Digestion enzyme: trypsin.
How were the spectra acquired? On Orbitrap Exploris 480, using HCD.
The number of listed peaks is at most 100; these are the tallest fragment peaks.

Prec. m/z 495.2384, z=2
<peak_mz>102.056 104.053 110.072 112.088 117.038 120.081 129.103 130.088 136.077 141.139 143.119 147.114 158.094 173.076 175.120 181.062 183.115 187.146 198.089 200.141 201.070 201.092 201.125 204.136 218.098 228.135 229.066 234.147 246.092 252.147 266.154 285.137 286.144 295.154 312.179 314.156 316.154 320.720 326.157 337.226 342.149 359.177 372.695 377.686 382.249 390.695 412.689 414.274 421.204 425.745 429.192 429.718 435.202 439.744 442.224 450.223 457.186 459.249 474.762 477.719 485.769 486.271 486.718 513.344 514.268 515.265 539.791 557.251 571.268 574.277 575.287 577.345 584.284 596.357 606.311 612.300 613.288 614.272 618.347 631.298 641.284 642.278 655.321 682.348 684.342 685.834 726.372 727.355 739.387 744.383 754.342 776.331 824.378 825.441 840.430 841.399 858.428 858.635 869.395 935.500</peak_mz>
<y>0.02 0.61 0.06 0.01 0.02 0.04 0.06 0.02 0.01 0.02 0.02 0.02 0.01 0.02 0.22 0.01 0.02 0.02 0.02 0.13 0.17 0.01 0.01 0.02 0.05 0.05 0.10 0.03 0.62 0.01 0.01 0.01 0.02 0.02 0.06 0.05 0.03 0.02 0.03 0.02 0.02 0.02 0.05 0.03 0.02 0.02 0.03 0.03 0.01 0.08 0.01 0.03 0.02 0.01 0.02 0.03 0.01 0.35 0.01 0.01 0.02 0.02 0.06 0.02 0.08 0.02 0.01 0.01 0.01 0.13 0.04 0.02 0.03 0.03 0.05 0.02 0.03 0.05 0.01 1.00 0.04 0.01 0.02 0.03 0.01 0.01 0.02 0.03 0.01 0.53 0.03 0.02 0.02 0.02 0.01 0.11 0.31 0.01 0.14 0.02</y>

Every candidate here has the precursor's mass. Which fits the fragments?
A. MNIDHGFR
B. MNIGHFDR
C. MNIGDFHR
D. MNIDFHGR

Final answer: C, MNIGDFHR.

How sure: very strong, 99%
What each peak is:
175.120  y1
312.179  y2
459.249  y3
574.277  y4
631.298  y5
316.154  y5²⁺
744.383  y6
372.695  y6²⁺
858.428  y7
429.718  y7²⁺
246.092  b2
359.177  b3
158.094  y1-NH3
295.154  y2-NH3
442.224  y3-NH3
557.251  y4-NH3
613.288  y5-H2O
614.272  y5-NH3
726.372  y6-H2O
727.355  y6-NH3
841.399  y7-NH3
421.204  y7-NH3²⁺
229.066  b2-NH3
342.149  b3-NH3
218.098  a2
200.141  int NI-CO
228.135  int NI
285.137  int FH
457.186  int GDFH
104.053  imm(M)
110.072  imm(H)
112.088  imm(R-NH3)
120.081  imm(F)